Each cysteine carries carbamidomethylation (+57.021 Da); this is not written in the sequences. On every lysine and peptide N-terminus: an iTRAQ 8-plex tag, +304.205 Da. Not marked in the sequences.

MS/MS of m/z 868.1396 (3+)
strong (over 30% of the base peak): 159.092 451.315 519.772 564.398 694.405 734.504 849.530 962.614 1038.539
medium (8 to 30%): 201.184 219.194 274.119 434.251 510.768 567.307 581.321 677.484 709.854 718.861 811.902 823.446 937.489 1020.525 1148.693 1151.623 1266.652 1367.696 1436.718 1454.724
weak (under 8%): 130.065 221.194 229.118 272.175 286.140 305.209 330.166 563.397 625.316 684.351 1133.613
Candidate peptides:
1. EFIENTIDTSWLDGIIK (very strong)
Modifications: only the fixed ones | Calculated mass: 2601.4151 Da | Precursor mass error: -7.0 ppm | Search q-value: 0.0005 | Observed mass: 2601.397 Da | Order not shown by the fragments: none
Ion assignments:
- 451.315: y1+
- 564.398: y2+
- 677.484: y3+
- 734.504: y4+
- 849.530: y5+
- 962.614: y6+
- 1148.693: y7+
- 434.251: b1+
- 581.321: b2+
- 694.405: b3+
- 823.446: b4+
- 937.489: b5+
- 1038.539: b6+
- 1151.623: b7+
- 1266.652: b8+
- 1367.696: b9+
- 1454.724: b10+
- 1020.525: b6-H2O+
- 1133.613: b7-H2O+
- 1436.718: b10-H2O+
- 229.118: int ID
- 274.119: int SW
- 286.140: int LDG
- 330.166: int TID
- 159.092: imm W
- 305.209: intact tag

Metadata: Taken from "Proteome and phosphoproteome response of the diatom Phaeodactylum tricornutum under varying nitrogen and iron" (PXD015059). Organism: Phaeodactylum tricornutum. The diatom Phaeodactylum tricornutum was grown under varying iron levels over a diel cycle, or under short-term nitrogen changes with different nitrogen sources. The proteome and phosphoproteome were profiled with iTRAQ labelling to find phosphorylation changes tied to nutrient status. Conditions of this sample: material: cells. The proteins underwent trypsin digestion. Acquired on LTQ Orbitrap Velos.